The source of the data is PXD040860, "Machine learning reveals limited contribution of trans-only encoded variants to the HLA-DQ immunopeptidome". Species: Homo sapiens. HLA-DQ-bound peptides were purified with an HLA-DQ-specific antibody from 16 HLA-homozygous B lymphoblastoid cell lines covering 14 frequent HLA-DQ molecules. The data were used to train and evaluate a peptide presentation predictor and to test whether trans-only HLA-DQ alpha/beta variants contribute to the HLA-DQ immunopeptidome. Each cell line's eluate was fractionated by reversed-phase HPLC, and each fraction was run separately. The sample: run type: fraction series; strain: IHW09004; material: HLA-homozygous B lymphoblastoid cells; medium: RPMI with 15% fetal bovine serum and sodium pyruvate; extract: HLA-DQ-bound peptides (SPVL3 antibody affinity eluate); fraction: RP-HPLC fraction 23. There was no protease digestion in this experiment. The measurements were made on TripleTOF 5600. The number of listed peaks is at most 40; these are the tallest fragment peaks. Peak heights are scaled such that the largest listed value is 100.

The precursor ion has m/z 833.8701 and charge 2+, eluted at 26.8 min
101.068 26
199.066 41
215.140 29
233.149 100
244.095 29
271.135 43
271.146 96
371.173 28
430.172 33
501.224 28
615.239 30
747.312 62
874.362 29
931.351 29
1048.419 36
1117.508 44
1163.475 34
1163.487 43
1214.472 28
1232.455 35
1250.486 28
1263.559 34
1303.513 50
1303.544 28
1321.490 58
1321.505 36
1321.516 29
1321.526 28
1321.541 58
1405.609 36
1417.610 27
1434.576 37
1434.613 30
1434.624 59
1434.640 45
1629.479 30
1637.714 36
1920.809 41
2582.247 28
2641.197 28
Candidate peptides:
1. KENEMDWDDSALTI (prob. 99%)
Formula: C70H107N17O28S; Calculated monoisotopic mass: 1665.7192 Da; Precursor error: +3.9 ppm; Protein match: Calsyntenin-1 (CLSTN1, O94985); Protein's organism: Homo sapiens
Interpreted peaks: y2-H2O = 215.140; y2 = 233.149; b4 = 501.224; b5-NH3 = 615.239; b6 = 747.312; b8 = 1048.419; b9 = 1163.475; b10-H2O = 1232.455; b10 = 1250.486; b11-H2O = 1303.513; b11 = 1321.505; b12-NH3 = 1417.610; b12 = 1434.576